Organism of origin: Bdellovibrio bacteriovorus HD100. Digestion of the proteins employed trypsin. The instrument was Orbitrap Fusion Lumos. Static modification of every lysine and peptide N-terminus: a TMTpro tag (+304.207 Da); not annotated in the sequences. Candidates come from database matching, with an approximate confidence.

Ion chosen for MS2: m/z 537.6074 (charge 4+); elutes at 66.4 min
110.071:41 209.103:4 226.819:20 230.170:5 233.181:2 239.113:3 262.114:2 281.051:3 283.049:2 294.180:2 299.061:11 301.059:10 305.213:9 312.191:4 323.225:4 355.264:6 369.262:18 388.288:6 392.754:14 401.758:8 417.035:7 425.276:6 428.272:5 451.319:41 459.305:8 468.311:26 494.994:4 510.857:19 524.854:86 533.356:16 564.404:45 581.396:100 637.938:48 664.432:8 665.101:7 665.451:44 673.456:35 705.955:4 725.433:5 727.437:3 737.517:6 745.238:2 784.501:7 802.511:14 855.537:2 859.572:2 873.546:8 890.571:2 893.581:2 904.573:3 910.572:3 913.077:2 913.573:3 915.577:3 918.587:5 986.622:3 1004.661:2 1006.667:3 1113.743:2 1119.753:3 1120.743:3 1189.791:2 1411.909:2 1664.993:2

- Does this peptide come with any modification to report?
  No modification to report.

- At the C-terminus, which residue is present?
  K, that is, lysine.

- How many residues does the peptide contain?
  A total of 11 residues.

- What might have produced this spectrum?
  1. KPTIIIAHTLK (confidence 99%)

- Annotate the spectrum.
  b5++: 581.396
b4++: 524.854
b6++: 637.938
y2: 564.404
y3: 665.451
y1: 451.319
H immonium: 110.071
b7++: 673.456
b3++: 468.311
b1++: 369.262
parent-NH3++++: 533.356
y4-H2O++: 392.754
y4: 802.511
cleaved tag: 305.213
y4++: 401.758
b3-H2O++: 459.305
y5: 873.546
y4-H2O: 784.501
internal PTII: 425.276
b1: 737.517
y5-H2O++: 428.272
b3-NH3: 918.587
b8+++: 494.994
internal PTI: 312.191
internal AH: 209.103
y10++: 705.955
internal HT: 239.113
y5-H2O: 855.537
internal PTI-H2O: 294.180

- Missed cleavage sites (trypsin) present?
  None present.

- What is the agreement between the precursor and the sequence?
  The calculated m/z is 537.6079, so the error is -0.9 ppm.

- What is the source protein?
  Pyruvate dehydrogenase E1 component (ace, Q6MQR6), residues 341 to 351.

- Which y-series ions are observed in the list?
  y1, y2, y3, y4, y5 and y10.